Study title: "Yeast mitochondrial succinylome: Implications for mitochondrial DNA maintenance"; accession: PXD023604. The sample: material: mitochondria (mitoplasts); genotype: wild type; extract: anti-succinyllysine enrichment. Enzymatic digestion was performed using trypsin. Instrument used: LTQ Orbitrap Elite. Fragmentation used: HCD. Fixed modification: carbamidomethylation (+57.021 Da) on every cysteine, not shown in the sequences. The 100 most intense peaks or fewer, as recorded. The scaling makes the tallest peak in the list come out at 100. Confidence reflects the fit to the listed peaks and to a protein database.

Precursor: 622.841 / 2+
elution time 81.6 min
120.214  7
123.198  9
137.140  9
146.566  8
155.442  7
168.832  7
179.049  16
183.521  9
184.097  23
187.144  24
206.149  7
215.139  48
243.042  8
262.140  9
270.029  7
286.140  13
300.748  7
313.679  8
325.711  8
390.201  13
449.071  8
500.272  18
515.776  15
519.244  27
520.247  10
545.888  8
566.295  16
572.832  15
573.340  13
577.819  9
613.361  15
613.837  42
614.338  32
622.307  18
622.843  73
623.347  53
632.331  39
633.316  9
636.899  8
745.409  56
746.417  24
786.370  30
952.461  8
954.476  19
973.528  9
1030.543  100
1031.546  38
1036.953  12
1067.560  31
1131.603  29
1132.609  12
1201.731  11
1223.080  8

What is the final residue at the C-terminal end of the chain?
K, lysine.

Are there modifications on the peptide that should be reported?
The answer is yes: succinylation on K4.

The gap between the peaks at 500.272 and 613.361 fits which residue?
The difference is 113.089, which corresponds to leucine or isoleucine (L/I), residue mass 113.084.

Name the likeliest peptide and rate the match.
* LTGK[Succinyl]LIEQDK (prob. 99%)

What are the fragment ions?
1030.54	y(8)
622.84	precursor^2
745.41	y(6)
623.35	precursor^2 M+1
215.14	b(2)
613.84	precursor-18^2
632.33	y(5)
1031.55	y(8) M+1
614.34	precursor-18^2 M+1
1131.60	y(9)
519.24	y(4)
746.42	y(6) M+1
187.14	a(2)
500.27	b(4)
566.30	y(9)^2
515.78	y(8)^2
613.36	b(5)
286.14	int GK[Succinyl]
390.20	y(3)
1132.61	y(9) M+1
520.25	y(4) M+1
262.14	y(2)
973.53	y(7)